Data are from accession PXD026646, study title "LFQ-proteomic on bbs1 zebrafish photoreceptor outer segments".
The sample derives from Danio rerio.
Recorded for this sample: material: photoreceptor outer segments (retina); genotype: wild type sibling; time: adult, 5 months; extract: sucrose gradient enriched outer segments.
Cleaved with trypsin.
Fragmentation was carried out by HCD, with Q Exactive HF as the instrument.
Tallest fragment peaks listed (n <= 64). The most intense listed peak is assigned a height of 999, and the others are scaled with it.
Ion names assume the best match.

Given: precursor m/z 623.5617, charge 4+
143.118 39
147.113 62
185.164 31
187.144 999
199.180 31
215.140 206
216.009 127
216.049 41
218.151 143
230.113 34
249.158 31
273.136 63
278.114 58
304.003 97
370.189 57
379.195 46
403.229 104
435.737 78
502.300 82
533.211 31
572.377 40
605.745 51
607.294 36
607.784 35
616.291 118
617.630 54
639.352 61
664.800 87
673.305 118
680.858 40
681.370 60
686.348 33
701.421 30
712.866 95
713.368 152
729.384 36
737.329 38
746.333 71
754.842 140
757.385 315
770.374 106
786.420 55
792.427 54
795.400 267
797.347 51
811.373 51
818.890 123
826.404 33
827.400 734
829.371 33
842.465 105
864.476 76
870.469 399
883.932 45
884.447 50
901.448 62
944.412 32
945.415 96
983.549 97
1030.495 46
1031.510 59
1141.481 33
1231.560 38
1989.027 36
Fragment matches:
147.113 y1
218.151 y2
403.229 y4
502.300 y5
639.352 y6
786.420 y7
901.448 y8
1030.495 y9
1231.560 y11
616.291 y11++
673.305 y12++
754.842 y13++
811.373 y14++
686.348 b6
757.385 b7
379.195 b7++
870.469 b8
435.737 b8++
983.549 b9
607.294 y11-H2O++
607.784 y11-NH3++
664.800 y12-NH3++
746.333 y13-NH3++
370.189 b7-H2O++
729.384 a7
Sequence: TTRPETAIIYNSNEDFHVGQAK - 99%
Mods: none; Precursor error: +1.5 ppm; Matched intensity: 36%; Backbone bonds with an ion: 14 of 21; Source protein: Transketolase (tkta, E7F8S4); Position in protein: 473-494; Order not fixed by the main ion series: T1-T6, S12-N13, G19-Q20